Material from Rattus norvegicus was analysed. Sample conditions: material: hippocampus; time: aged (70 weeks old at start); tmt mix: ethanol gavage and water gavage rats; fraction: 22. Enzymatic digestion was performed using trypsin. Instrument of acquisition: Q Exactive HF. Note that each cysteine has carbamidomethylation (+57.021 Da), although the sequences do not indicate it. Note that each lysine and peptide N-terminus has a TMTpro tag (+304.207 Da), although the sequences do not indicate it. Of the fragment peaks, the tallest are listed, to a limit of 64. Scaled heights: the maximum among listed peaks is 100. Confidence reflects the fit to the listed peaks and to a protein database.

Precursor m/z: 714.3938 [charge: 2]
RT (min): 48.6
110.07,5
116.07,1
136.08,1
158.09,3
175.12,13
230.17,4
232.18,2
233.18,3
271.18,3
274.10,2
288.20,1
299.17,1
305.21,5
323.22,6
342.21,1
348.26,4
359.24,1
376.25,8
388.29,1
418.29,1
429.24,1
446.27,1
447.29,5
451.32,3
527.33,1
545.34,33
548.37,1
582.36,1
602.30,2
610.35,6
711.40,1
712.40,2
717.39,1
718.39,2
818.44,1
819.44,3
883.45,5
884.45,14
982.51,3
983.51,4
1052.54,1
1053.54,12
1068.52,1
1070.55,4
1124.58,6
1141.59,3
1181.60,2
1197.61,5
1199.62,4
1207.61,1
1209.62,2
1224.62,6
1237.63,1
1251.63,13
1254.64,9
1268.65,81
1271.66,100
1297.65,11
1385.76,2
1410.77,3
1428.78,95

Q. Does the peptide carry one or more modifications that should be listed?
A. No.

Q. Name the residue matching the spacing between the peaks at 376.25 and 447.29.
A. The two peaks differ by 71.04; this matches alanine (A), residue mass 71.04.

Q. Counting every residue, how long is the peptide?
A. 11 residues.

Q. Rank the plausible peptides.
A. {"AAYTGDVSALR": 0.99}

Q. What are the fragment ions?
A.
- 545.34: y5
- 175.12: y1
- 376.25: b1
- 610.35: b3
- 305.21: cleaved tag
- 883.45: b6
- 447.29: b2
- 348.26: a1
- 158.09: y1-NH3
- 271.18: y2-NH3
- 136.08: Y immonium
- 1052.54: y10
- 359.24: y3
- 711.40: b4
- 429.24: y4-NH3
- 446.27: y4
- 342.21: y3-NH3
- 288.20: y2
- 818.44: y8
- 527.33: y5-H2O
- 582.36: a3
- 717.39: y7